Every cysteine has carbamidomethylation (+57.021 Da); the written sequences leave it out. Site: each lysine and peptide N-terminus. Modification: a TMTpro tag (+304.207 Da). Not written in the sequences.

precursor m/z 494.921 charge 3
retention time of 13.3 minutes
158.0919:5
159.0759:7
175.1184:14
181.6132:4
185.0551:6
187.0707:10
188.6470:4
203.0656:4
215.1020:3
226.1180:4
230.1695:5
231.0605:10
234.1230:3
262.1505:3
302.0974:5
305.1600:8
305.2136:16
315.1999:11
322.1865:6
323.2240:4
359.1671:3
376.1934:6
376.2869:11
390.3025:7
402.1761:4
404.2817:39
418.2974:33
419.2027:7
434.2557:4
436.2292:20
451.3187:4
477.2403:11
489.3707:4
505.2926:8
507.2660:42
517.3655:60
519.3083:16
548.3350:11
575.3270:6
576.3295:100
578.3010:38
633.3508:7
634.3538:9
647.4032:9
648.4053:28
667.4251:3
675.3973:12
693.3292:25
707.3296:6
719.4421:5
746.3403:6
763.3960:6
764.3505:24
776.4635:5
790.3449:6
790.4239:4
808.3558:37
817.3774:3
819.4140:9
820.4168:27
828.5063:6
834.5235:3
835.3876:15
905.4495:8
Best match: VN[Deamidated]GVDDAANFR (0.99)
Matched intensity: 57%
Bonds covered: 10 of 10
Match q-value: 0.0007
Protein: Unconventional myosin-Ib (MYO1B, O43795)
Precursor neutral mass: 1481.741 Da
Residues the ladder does not order: none
Assigned peaks:
576.33,b3
507.27,y4
404.28,b1
578.30,y5
808.36,y7
693.33,y6
436.23,y3
305.21,cleaved tag
519.31,b2
175.12,y1
675.40,b4
548.34,a3
376.29,a1
187.07,int DA
231.06,int DD
647.40,a4
905.45,b6
305.16,y2-NH3
159.08,int DA-CO
419.20,y3-NH3
790.34,y7-H2O
322.19,y2
302.10,int DDA
158.09,y1-NH3
203.07,int DD-CO
790.42,b5
215.10,int VD

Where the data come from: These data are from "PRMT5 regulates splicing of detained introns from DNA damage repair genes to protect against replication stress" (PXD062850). The biological material was derived from Homo sapiens. Experimental condition: material: Merkel cell carcinoma cells. Proteins were proteolysed with trypsin. Instrument: Orbitrap Eclipse; fragmentation: HCD.